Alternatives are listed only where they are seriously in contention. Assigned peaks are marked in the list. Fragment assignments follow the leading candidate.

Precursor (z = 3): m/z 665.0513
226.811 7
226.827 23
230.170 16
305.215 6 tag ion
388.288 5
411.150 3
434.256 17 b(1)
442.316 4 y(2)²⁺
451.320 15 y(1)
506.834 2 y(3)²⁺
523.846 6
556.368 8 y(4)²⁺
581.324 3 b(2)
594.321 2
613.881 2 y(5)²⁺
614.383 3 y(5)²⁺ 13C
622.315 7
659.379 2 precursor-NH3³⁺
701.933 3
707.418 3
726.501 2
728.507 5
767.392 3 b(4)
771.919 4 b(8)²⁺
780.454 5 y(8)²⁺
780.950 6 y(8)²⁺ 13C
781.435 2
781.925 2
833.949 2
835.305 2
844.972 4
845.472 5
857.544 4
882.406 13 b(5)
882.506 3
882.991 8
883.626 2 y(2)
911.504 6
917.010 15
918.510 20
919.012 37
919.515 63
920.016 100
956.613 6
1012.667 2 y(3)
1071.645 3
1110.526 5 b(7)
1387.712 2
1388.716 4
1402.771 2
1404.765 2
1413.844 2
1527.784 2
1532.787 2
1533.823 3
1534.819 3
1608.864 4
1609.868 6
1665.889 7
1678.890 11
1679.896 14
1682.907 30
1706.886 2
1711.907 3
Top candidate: [TMTpro]-EFGEDVEK[TMTpro]K[TMTpro]
Reliability: 0.99
Molecular formula: C71[13C]21H148N14[15N]6O27 | Error: -1.4 ppm | Explained intensity: 18% | Precursor neutral mass: 1992.132 Da | Stretches of unproven order: G3-E4

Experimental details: Protease: trypsin. MS instrument: Orbitrap Fusion Lumos.